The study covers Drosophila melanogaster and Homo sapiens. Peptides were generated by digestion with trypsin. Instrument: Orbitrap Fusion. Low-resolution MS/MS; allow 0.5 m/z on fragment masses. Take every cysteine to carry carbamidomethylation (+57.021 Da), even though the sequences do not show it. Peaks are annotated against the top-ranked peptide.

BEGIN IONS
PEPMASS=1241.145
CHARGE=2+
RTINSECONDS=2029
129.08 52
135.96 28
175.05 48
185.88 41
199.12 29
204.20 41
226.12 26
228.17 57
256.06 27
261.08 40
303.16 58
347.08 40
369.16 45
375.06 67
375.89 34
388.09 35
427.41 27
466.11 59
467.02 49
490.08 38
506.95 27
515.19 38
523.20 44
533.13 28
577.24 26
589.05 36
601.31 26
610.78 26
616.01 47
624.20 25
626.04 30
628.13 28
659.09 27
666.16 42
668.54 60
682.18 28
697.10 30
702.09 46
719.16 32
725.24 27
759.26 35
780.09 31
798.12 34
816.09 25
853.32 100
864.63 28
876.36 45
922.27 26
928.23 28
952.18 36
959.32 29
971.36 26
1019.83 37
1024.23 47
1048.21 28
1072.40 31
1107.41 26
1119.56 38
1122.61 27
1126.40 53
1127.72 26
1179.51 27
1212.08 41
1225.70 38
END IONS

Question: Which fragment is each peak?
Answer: 204.20 y2 +GK, 303.16 y3 +V, 466.11 y4 +Y, 725.24 y7 +GMA, 853.32 y9 +GA, 952.18 y10 +V, 1122.61 y12 +VA, 1179.51 y13 +G, 1127.72 y24++, 228.17 b2 +LN, 375.06 b3 +F, 702.09 b6 +IDV, 759.26 b7 +G, 129.08 y1-H2O, 347.08 a3, 135.96 immonium Y

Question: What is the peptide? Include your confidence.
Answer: LNFIDVGTGSLGQGVAVGAGMAYVGK, probability 0.99

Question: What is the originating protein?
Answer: transketolase (Tkt, Q9VHN7, Drosophila melanogaster), residues 114 to 139.

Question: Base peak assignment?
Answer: At m/z 853.32 the ion is y9, which denotes the last 9 residues (GAGMAYVGK), charge 1+.

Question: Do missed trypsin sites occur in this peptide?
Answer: Missed sites: 0.

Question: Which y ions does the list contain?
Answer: y2, y3, y4, y7, y9, y10, y12, y13 and y24.